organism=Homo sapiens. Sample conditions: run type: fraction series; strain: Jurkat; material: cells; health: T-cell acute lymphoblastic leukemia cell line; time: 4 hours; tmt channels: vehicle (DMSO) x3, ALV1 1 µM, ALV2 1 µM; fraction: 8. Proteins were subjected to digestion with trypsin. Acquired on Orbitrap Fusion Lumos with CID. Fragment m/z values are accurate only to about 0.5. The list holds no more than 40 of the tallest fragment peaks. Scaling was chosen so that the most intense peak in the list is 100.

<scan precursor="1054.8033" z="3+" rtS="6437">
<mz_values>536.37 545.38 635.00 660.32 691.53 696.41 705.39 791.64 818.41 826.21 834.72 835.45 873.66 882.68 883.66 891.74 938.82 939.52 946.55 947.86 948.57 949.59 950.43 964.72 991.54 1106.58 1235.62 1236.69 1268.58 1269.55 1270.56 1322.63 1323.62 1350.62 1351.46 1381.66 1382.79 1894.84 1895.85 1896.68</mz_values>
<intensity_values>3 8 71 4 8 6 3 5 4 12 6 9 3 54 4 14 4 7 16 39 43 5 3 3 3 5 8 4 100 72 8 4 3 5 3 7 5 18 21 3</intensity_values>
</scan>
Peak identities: 536.37 y2 +C[+57.0215]K[+229.1629], 696.41 y3 +C[+57.0215], 1268.58 y8, 635.00 y8(2+), 1381.66 y9 +I, 691.53 y9(2+), 964.72 y15(2+), 545.38 b3 +[+229.1629]-DTV, 705.39 b4 +C[+57.0215], 946.55 b6 +QI, 1106.58 b7 +C[+57.0215], 1235.62 b8 +E, 1322.63 b9 +S, 891.74 b14(2+), 1894.84 b15 +I, 947.86 b15(2+), 826.21 b13-H2O(2+), 882.68 b14-H2O(2+), 1236.69 b8 isotope, 1269.55 y8 isotope, 1323.62 b9 isotope, 1382.79 y9 isotope, 1895.85 b15 isotope
Putative peptide: [+229.1629]-DTVC[+57.0215]QIC[+57.0215]ESSGDSLIPC[+57.0215]EGEC[+57.0215]C[+57.0215]K[+229.1629], confident
Chemical formula: C120[13C]8H210N32[15N]2O48S5; Mass error: +1.0 ppm; Intensity explained: 80%; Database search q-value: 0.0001; Protein's organism: Homo sapiens; Order not shown by the fragments: D1-V3, Q5-I6, S10-L14, P16-E20, C22-K23